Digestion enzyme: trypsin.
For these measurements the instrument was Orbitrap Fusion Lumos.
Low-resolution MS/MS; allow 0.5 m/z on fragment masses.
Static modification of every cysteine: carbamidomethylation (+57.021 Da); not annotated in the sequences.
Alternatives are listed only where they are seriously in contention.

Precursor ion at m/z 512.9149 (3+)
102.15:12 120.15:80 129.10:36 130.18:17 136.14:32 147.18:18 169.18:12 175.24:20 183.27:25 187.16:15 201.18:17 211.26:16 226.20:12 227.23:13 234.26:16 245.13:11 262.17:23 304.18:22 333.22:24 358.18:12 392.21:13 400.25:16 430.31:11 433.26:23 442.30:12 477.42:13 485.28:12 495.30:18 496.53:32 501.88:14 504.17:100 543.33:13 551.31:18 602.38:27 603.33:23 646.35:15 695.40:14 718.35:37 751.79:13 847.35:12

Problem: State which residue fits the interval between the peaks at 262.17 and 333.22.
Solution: Here the gap is 71.05, a match for alanine (A) with its residue mass of 71.04.

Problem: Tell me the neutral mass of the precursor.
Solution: 1535.723 Da, calculated as (m/z − 1.00728) × 3.

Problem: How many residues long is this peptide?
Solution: It has 13 residues.

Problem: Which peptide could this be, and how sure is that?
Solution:
1. NFAPIFEDVAEER (99%)

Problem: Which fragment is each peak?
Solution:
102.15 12 none
120.15 80 imm(F)
129.10 36 none
130.18 17 none
136.14 32 none
147.18 18 none
169.18 12 none
175.24 20 y1
183.27 25 none
187.16 15 none
201.18 17 none
211.26 16 none
226.20 12 none
227.23 13 none
234.26 16 none
245.13 11 b2-NH3
262.17 23 b2
304.18 22 y2
333.22 24 b3
358.18 12 none
392.21 13 none
400.25 16 none
430.31 11 b4
433.26 23 y3
442.30 12 none
477.42 13 none
485.28 12 none
495.30 18 none
496.53 32 none
501.88 14 none
504.17 100 y4
543.33 13 b5
551.31 18 none
602.38 27 none
603.33 23 none
646.35 15 none
695.40 14 none
718.35 37 y6
751.79 13 none
847.35 12 y7